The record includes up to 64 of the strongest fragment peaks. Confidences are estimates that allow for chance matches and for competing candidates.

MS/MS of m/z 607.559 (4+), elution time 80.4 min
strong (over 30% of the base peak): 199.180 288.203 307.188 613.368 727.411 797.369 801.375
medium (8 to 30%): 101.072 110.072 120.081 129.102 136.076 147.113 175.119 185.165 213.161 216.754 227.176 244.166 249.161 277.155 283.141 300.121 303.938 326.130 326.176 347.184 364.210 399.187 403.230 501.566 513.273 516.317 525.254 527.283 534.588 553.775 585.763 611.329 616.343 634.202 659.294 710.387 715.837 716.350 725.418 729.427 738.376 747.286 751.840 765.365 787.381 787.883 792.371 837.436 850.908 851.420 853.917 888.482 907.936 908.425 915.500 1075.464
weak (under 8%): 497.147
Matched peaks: 101.072 (immonium Q), 110.072 (immonium H), 175.119 (y1), 288.203 (y2), 300.121 (int. PSD), 307.188 (y5^2+), 364.210 (y6^2+), 399.187 (int. PSDV), 403.230 (y3), 497.147 (b4), 501.566 (b13^3+), 516.317 (y4), 534.588 (b14^3+), 613.368 (y5), 634.202 (b5), 710.387 (y6-NH3), 727.411 (y6), 747.286 (b6), 751.840 (b13^2+), 792.371 (b14-H2O^2+), 801.375 (b14^2+), 850.908 (b15^2+), 907.936 (b16^2+), 1075.464 (b9)
Top candidate: C(+39.99)SEHHISIQKPSDVVNPLDLR (more likely than not)

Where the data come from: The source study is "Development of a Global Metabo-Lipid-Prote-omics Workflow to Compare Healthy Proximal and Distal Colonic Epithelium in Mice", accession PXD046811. Species: Mus musculus. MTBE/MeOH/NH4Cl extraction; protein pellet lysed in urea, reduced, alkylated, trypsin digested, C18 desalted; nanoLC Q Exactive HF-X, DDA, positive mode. Sample details: genotype: wild type; health: healthy. Protease used: trypsin. The instrument was Q Exactive HF-X, and the fragmentation method was HCD.